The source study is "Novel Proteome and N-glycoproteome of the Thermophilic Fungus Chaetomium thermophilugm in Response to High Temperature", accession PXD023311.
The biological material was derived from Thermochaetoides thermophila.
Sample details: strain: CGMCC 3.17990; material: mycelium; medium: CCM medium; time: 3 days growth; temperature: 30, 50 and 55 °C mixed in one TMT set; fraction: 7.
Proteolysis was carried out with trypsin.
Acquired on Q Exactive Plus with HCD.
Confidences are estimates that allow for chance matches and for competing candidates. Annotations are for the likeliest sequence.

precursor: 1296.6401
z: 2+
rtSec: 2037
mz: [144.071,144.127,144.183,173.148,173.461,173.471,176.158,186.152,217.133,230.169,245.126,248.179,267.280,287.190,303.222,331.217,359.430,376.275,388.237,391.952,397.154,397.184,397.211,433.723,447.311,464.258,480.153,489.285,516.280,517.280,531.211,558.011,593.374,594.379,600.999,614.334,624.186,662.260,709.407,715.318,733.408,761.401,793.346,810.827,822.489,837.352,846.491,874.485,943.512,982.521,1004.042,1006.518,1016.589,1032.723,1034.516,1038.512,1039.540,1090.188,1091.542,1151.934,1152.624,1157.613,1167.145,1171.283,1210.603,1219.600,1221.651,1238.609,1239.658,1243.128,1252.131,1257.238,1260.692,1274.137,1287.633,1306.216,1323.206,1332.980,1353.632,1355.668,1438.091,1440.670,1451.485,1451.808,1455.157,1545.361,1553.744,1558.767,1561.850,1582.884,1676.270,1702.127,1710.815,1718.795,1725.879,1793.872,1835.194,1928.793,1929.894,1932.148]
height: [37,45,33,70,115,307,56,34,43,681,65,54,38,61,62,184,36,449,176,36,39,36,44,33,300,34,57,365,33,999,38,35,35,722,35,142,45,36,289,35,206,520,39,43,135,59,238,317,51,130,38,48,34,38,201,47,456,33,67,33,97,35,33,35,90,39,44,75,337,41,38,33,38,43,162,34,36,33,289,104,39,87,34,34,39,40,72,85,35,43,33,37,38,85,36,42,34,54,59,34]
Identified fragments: y1+ +K(+229.16) 376.275, y2+ +A 447.311, y3+ +F 594.379, y4+ +D 709.407, y5+ +I 822.489, y6+ +C(+57.02) 982.521, y7+ +G 1039.540, y8+ +I 1152.624, y9+ +S 1239.658, y12+ +GFD 1558.767, y13+ +C(+57.02) 1718.795, y16++ +PFI 1038.512, b1+ +(+229.16)-T 331.217, b2+ +G 388.237, b3+ +E 517.280, b4+ +P 614.334, b5+ +F 761.401, b6+ +I 874.485, b7+ +C(+57.02) 1034.516, b8+ +G 1091.542, b9+ +F 1238.609, b10+ +D 1353.632, b11+ +S 1440.670, b12+ +I 1553.744, y9-H2O+ 1221.651, a1+ 303.222, a3+ 489.285, a5+ 733.408, a6+ 846.491, a7+ 1006.518, a9+ 1210.603, precursor-H2O++ 1287.633, internal PF-CO 217.133, internal PF 245.126, internal C(+57.02)GFD 480.153, whole tag 230.169
Likeliest peptide: (+229.16)-TGEPFIC(+57.02)GFDSIGC(+57.02)IDFAK(+229.16)
Conf.: 0.99
Mods: a TMT 6/10/11-plex tag on the N-terminus, carbamidomethylation on C7, carbamidomethylation on C14 and a TMT 6/10/11-plex tag on K19
Protein's organism: Chaetomium thermophilum
Measured neutral mass: 2591.266 Da
Stretches of unproven order: none